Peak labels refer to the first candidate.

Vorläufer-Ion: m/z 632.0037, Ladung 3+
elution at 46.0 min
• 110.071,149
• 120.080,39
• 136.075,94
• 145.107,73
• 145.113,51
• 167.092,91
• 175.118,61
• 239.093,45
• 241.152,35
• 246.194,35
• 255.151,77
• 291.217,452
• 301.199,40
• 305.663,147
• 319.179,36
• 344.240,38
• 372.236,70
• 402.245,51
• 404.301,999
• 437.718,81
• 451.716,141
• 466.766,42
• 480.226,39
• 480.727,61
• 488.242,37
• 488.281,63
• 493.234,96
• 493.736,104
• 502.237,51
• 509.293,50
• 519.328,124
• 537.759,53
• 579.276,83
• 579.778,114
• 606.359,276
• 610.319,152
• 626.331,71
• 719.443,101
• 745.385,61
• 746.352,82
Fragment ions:
291.217,y1
404.301,y2
519.328,y3
606.359,y4
719.443,y5
610.319,b3
305.663,b3(2+)
451.716,b5(2+)
502.237,b6(2+)
537.759,b7(2+)
488.281,y8-17(2+)
493.234,b6-18(2+)
579.276,b8-18(2+)
626.331,p-17(3+)
110.071,H immonium
136.075,Y immonium
493.736,b6-18(2+) M+1
579.778,b8-18(2+) M+1
Peptide call: (+144.10)-H(+57.02)RDYETATLSDIK(+144.10)
Confidence: medium
Next best: (+144.10)-HRD(+57.02)YETATLSDIK(+144.10) [very low]
These differ only in where the modification sits.
Precursor neutral mass: 1892.989 Da

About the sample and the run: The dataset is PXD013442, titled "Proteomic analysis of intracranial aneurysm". The biological material was derived from Homo sapiens. Experimental condition: material: brain vessel tissue; groups in itraq mix: control and three intracranial aneurysm subgroups (pooled). The proteins were cleaved with trypsin. The spectra come from LTQ Orbitrap, and fragmentation was by HCD.